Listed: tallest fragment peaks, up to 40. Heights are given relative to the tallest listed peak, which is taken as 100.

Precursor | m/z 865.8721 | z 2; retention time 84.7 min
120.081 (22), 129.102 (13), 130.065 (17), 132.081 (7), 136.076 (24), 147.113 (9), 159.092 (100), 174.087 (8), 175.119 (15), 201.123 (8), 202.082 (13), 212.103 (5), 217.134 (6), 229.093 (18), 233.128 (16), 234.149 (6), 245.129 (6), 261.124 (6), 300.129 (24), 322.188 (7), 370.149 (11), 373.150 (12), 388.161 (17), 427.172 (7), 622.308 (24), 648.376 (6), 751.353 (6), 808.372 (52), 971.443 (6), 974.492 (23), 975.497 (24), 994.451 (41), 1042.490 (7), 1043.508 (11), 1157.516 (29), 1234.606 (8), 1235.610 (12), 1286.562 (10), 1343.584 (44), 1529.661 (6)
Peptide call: NSWGEYWGEGGWFR (very strong, 99%)
Modifications: none
Elemental formula: C82H99N21O22
Share of listed intensity explained: 65%
Bond coverage: 10 of 13
Observed mass: 1729.730 Da
Order not fixed by the main ion series: N1-S2, G10-W12
Annotation:
* 175.119 = y1
* 322.188 = y2
* 622.308 = y5
* 751.353 = y6
* 808.372 = y7
* 994.451 = y8
* 1157.516 = y9
* 1286.562 = y10
* 1343.584 = y11
* 1529.661 = y12
* 202.082 = b2
* 388.161 = b3
* 370.149 = b3-H2O
* 427.172 = b4-H2O
* 174.087 = a2
* 373.150 = int(WGE)
* 120.081 = immonium F
* 136.076 = immonium Y
* 159.092 = immonium W

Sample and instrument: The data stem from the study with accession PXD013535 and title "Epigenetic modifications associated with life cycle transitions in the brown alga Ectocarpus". Taxonomy: Ectocarpus siliculosus. Experimental condition: strain: Ec32; material: histones from isolated nuclei; extract: acid-extracted histones, SDS-PAGE gel band, protease digest. Protease: trypsin. Peptides were fragmented with HCD and the spectra were recorded on Q Exactive HF-X.